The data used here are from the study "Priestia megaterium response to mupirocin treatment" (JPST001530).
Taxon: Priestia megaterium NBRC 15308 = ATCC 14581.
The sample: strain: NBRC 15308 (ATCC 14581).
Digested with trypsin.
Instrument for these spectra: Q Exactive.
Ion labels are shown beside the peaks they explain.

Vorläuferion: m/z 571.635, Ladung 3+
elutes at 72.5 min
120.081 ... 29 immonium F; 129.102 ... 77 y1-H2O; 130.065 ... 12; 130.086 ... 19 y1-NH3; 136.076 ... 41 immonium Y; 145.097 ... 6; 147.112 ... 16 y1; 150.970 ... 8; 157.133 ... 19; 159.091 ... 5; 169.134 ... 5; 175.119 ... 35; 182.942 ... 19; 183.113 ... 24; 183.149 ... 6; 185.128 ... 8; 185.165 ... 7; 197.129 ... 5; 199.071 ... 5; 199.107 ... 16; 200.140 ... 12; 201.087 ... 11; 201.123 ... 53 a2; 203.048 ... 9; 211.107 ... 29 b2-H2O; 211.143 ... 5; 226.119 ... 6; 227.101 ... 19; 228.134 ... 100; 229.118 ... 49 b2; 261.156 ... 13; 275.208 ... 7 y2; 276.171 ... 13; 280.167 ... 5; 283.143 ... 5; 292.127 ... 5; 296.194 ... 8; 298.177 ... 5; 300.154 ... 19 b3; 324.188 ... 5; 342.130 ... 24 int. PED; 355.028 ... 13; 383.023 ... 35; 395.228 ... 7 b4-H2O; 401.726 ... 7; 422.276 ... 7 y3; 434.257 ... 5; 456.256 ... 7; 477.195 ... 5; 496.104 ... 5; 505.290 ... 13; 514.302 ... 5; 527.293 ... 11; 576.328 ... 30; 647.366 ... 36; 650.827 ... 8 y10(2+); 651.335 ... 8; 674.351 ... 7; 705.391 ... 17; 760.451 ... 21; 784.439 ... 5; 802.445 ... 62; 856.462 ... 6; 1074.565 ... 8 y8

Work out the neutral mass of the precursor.
1711.883 Da, i.e. (m/z − 1.00728) × 3.

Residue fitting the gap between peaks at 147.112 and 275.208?
The gap comes to 128.096. The residue that fits is lysine (K), residue mass 128.095.

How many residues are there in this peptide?
Length: 14 residues.

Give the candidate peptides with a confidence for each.
VEALPEDYQFVFKK
Match probability: 99%

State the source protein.
Cytoplasmic protein (BG04_589, A0A0B6AWI4), residues 22 to 35.